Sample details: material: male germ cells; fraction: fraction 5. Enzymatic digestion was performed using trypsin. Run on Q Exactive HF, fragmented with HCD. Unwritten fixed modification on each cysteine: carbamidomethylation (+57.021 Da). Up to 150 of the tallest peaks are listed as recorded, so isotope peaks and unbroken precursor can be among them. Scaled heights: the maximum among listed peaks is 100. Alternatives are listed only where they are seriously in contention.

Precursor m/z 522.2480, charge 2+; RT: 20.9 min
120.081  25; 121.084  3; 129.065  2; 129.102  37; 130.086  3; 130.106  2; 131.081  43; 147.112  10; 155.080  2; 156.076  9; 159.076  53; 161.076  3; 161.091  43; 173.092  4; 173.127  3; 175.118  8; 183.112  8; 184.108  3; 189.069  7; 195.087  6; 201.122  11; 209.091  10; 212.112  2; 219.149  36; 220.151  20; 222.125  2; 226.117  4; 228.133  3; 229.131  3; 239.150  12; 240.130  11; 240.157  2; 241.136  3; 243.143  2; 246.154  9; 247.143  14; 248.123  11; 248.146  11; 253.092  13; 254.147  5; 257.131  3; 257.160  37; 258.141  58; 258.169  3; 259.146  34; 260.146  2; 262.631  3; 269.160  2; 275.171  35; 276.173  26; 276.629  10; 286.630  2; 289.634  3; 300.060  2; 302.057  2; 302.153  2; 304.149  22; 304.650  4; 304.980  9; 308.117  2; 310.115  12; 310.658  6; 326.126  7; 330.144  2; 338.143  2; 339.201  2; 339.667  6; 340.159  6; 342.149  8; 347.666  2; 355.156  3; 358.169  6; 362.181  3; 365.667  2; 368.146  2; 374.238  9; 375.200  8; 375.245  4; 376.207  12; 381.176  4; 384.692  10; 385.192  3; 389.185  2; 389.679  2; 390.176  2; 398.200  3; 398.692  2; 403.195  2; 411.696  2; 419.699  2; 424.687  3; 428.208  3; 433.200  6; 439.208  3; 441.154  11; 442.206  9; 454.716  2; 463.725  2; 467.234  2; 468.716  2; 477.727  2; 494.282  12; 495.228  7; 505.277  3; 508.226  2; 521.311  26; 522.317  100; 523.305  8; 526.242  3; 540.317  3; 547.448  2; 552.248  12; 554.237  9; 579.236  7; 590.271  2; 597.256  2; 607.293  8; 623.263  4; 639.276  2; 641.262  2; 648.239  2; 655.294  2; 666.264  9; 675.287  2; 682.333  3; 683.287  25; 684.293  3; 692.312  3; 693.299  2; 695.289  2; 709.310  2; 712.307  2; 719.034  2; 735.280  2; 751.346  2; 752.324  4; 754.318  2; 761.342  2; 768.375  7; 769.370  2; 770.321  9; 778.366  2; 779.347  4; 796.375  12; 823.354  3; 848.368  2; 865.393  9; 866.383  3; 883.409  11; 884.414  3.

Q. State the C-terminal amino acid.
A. Alanine, symbol A.

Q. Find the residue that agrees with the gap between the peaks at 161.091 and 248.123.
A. The residue mass of serine (S) is 87.032, which matches the gap of 87.032.

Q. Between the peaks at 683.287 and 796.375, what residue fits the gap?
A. Gap: 113.088 | Match: leucine or isoleucine (L/I) | Residue mass: 113.084

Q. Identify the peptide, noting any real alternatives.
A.
1. NKDHGMLSAA, confident

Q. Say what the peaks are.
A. y_2 (161.091); y_3 (248.123); b_2 (243.143); b_3 (358.169); b_4 (495.228); b_5 (552.248); b_5^2 (276.629); b_6 (683.287); b_6^2 (342.149); b_7 (796.375); b_7^2 (398.692); b_8 (883.409); b_8^2 (442.206); b_9^2 (477.727); b_2-17 (226.117); b_3-18 (340.159); b_6-17 (666.264); b_7-18 (778.366); b_7-17 (779.347); b_7-18^2 (389.679); b_8-18 (865.393); b_8-17 (866.383); b_8-18^2 (433.200); b_9-18^2 (468.716); a_4 (467.234); a_6 (655.294); a_7 (768.375); internal-GML (302.153); internal-DHG (310.115); internal-HGM (326.126); internal-GMLS (389.185); internal-HGML (439.208); internal-DHGM (441.154); b_6 iso1 (684.293); b_8 iso1 (884.414)